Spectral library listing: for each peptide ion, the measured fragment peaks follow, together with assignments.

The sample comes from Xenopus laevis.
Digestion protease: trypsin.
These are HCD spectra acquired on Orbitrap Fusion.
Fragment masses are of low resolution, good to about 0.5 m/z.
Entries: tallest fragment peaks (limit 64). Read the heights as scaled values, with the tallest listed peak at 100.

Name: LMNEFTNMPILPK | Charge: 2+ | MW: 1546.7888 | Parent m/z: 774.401
#m/z (Th),Abund,label
129.1,16,y1-H2O
136.0,32,
147.1,13,y1
157.1,8,
169.1,47,
185.2,7,
216.0,15,
217.1,49,a2
226.1,19,y2-H2O
244.1,100,y2
245.2,28,
246.1,14,
342.2,9,b3-NH3
357.2,17,y3
358.2,9,
359.2,10,b3
375.1,11,
391.1,11,
443.3,6,
456.3,6,
471.2,6,b4-NH3
477.2,6,
488.2,6,b4
494.3,6,
501.3,6,
567.4,33,y5
568.4,8,y5 M+1
569.4,7,
572.4,20,
590.3,12,
613.9,6,
644.3,9,
653.4,6,
657.3,5,
673.3,6,
698.4,7,y6
714.2,6,
716.4,6,
721.4,6,
737.3,7,
746.4,6,
812.4,12,y7
813.4,7,y7 M+1
815.4,6,
816.4,7,
838.3,6,
859.5,10,
913.4,36,y8
914.5,14,y8 M+1
915.5,9,
988.5,9,
989.7,7,
1060.5,26,y9
1061.5,18,y9 M+1
1062.5,8,
1143.6,19,
1144.5,16,
1188.7,7,
1189.6,16,y10
1191.6,9,b10
1227.6,6,
1303.6,18,y11
1304.7,17,
1305.6,8,
Match probability: 0.99

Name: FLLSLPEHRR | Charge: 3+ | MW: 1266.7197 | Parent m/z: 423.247
#m/z (Th),Abund,label
120.2,58,Imm-F
129.1,26,
136.1,16,
145.1,16,
173.1,32,
175.1,41,y1
201.1,21,
227.1,11,
233.1,57,a2
234.4,28,
235.1,12,
261.1,11,b2
317.9,13,
325.3,6,
334.3,7,
339.3,31,
347.8,47,y5++
390.8,7,
404.4,12,y6++
447.9,44,y7++
451.2,12,y3-NH3
468.3,10,y3
495.5,13,y8-H2O++
499.4,16,
504.5,100,y8++
505.3,15,
506.2,15,
560.7,11,y9++
561.4,16,
582.3,12,
617.3,8,
635.3,12,
667.4,26,
677.3,27,
678.3,13,
694.4,16,y5
707.4,7,
720.3,5,
738.3,3,
748.4,3,
780.5,2,
790.5,2,y6-NH3
833.4,3,
834.5,4,
851.4,3,
852.4,4,
877.4,5,y7-NH3
894.4,4,y7
998.5,4,
Match probability: 0.99